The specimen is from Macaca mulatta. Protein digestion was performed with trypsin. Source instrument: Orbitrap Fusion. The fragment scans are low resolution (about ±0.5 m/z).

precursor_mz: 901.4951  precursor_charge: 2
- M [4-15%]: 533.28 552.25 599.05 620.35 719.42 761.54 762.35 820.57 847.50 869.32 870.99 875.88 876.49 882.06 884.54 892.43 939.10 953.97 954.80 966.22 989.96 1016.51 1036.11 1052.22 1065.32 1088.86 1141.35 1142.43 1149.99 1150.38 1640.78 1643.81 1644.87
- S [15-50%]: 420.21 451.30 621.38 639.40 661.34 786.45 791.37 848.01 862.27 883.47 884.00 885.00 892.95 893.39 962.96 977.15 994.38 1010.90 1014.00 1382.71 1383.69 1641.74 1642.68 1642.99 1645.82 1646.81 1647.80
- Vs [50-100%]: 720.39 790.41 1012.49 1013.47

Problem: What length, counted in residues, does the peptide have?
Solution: Number of residues: 10.

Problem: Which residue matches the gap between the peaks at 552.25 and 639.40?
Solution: Measured gap 87.15 versus residue mass 87.03: a match to serine (S).

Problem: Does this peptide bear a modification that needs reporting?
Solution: Yes, modified as follows: a TMTpro tag on the N-terminus and a TMTpro tag on K10.

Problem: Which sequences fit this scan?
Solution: (+304.21)-DLQEPEFSTK(+304.21)
How sure: 0.99

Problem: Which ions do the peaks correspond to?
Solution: y6 = 1012.49, b4 = 790.41, y6 iso1 = 1013.47, b4 iso1 = 791.37, b3 = 661.34, y1 = 451.30, y9 iso1 = 1383.69, y4 = 786.45, y9 = 1382.71, y3-H2O = 621.38, b1 = 420.21, y3 = 639.40, y2 = 552.25, b6 = 1016.51, p-H2O(2+) = 892.43, b2 = 533.28

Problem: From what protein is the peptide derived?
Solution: Histamine N-methyltransferase (HNMT, F7EYZ0), residues 294 to 303 (shared; other genes: 1).

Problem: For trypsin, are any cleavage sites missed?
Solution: None were missed.

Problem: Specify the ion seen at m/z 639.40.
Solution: Peak at m/z 639.40, assigned y3: the last 3 residues (STK), charge 1+.